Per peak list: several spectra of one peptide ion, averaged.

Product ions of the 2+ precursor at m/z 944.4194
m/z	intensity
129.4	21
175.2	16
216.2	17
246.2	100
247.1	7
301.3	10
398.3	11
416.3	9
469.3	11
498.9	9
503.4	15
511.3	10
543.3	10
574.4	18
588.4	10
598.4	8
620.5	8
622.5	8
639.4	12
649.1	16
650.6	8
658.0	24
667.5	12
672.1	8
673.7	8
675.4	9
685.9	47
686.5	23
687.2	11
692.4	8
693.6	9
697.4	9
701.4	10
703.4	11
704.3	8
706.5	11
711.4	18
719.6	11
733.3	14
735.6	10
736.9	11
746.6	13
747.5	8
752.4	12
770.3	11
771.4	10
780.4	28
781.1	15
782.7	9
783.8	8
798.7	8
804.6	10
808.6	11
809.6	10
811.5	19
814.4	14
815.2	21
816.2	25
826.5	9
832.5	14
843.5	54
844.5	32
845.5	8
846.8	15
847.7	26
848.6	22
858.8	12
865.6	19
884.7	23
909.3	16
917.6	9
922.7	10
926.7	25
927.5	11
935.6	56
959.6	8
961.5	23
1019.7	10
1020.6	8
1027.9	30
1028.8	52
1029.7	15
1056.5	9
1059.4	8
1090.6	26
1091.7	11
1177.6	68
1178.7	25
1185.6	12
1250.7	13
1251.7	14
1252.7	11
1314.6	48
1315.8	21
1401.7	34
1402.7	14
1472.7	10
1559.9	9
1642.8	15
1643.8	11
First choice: TGGLSASHSEEEEAAADAR
Probability correct: 99%
Modified residues: none
Formula: C74H118N24O34
Intensity explained: 43%
Stretches of unproven order: T1-G2, E13-A14, A15-D17
Labelled peaks: 175.2 y1, 216.2 b3, 246.2 y2, 301.3 a4, 398.3 b5-H2O, 416.3 b5, 469.3 b6-H2O, 503.4 y5, 574.4 b7 or y6, 658.0 y12^2 or b13^2, 701.4 y13^2, 703.4 y7, 711.4 b8, 736.9 y14^2, 780.4 y15^2 or b9-H2O, 832.5 y8, 865.6 y17^2, 935.6 prec-H2O^2, 961.5 y9, 1056.5 b11, 1090.6 y10, 1091.7 y10 isotope, 1177.6 y11, 1178.7 y11 isotope, 1185.6 b12, 1314.6 y12, 1315.8 y12 isotope, 1401.7 y13, 1402.7 y13 isotope, 1472.7 y14, 1559.9 y15, 1642.8 b17, 1643.8 b17 isotope

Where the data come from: Biological source: Zea mays. Peptides were fragmented with HCD. The fragment scans are low resolution (about ±0.5 m/z).